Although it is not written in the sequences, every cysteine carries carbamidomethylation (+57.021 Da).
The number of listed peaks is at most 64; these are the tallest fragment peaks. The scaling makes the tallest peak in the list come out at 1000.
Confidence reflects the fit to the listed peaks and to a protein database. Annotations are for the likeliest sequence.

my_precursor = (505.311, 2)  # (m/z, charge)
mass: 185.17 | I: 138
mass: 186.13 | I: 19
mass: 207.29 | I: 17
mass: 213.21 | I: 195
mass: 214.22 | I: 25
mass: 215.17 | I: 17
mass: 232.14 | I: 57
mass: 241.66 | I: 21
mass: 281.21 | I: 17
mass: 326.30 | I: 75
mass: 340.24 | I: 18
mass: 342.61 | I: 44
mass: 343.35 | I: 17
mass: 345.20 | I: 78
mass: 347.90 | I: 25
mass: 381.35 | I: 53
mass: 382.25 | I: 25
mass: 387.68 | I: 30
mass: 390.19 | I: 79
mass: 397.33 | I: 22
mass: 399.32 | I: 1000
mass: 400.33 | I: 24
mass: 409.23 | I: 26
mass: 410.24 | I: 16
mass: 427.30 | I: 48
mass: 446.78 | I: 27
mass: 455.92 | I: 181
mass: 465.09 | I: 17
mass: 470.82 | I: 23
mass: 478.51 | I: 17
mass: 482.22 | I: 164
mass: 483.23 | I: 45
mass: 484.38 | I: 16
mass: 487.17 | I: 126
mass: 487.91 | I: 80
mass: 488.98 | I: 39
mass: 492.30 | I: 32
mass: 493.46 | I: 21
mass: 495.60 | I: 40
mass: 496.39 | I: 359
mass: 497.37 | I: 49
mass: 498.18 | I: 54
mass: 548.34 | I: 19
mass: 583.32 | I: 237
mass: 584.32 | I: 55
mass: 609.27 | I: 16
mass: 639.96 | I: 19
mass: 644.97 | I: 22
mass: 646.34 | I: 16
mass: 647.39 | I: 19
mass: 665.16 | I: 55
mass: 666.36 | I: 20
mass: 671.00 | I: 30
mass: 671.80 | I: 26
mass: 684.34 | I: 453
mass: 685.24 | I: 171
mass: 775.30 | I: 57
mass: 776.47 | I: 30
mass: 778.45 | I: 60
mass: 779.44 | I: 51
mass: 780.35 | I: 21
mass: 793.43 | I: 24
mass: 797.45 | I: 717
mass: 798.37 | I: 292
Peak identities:
232.14	y2
345.20	y3
482.22	y4
241.66	y4 2+
583.32	y5
684.34	y6
797.45	y7
399.32	y7 2+
455.92	y8 2+
213.21	b2
326.30	b3
427.30	b4
778.45	b7
409.23	b4-H2O
185.17	a2
496.39	parent-H2O 2+
483.23	y4 M+1
584.32	y5 M+1
685.24	y6 M+1
798.37	y7 M+1
Proposed peptide: VILTTHLGR, probability 0.99
Mods: none
Calculated monoisotopic mass: 1008.6080 Da
Backbone bonds with an ion: 7 of 8
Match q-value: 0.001
Protein match: Phosphoglycerate kinase (KP509_10G078900, A0A8T2TYZ2)
Residues: 153-161
Organism: Ceratopteris richardii
Order not shown by the fragments: G8-R9

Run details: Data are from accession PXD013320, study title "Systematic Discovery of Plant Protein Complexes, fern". The material is from Ceratopteris richardii. Conditions of this sample: run type: fraction series; material: frond extract; extract: native extract, size exclusion chromatography. Protease for the digest: trypsin. Instrument: Orbitrap Fusion. MS2 resolution: low (0.5 m/z tolerance).